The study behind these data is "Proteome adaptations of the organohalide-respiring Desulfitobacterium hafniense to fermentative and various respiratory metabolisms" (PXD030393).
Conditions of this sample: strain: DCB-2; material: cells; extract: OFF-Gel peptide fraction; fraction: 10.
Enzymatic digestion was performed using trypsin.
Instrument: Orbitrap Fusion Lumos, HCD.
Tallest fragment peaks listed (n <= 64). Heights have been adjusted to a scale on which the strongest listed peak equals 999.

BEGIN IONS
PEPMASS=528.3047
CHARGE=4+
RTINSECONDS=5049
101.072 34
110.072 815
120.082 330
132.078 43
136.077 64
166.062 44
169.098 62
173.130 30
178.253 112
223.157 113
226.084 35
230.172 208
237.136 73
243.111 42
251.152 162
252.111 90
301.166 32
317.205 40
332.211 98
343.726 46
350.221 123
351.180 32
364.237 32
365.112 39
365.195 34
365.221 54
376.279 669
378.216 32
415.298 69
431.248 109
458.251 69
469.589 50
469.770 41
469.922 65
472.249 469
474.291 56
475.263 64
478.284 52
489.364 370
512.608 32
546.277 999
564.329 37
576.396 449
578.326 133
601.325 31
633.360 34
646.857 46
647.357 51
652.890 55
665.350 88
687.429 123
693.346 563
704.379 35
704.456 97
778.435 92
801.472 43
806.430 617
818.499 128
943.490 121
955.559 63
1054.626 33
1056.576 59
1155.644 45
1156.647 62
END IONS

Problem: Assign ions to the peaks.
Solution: 376.279 (y1 +K[TMT6plex]), 489.364 (y2 +L), 576.396 (y3 +S), 704.456 (y4 +Q), 818.499 (y5 +N), 955.559 (y6 +H), 478.284 (y6^2), 1054.626 (y7 +V), 652.890 (y9^2 +HL), 317.205 (b1 +[TMT6plex]-S), 431.248 (b2 +N), 546.277 (b3 +D), 693.346 (b4 +F), 806.430 (b5 +L), 943.490 (b6 +H), 472.249 (b6^2), 1056.576 (b7 +L), 1155.644 (b8 +V), 578.326 (b8^2), 646.857 (b9^2 +H), 469.589 (b10^3 +N), 687.429 (y4-17), 343.726 (y4-18^2), 801.472 (y5-17), 469.770 (y6-17^2), 665.350 (a4), 778.435 (a5), 223.157 (internal LH-28), 237.136 (internal VH), 243.111 (internal NQ), 251.152 (internal LH), 252.111 (internal HN), 350.221 (internal HLV), 351.180 (internal VHN), 364.237 (internal LHL), 101.072 (imm Q), 110.072 (imm H), 120.082 (imm F), 230.172 (whole tag), 469.922 (b10^3 isotope), 647.357 (b9^2 isotope), 1156.647 (b8 isotope)

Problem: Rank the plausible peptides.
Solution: [TMT6plex]-SNDFLHLVHNQSLK[TMT6plex] [firm]

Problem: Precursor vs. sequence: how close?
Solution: We calculate m/z 528.3007, so the error is +7.6 ppm.

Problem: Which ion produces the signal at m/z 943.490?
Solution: Identity of m/z 943.490: b6 - the first 6 residues (SNDFLH), charge 1+.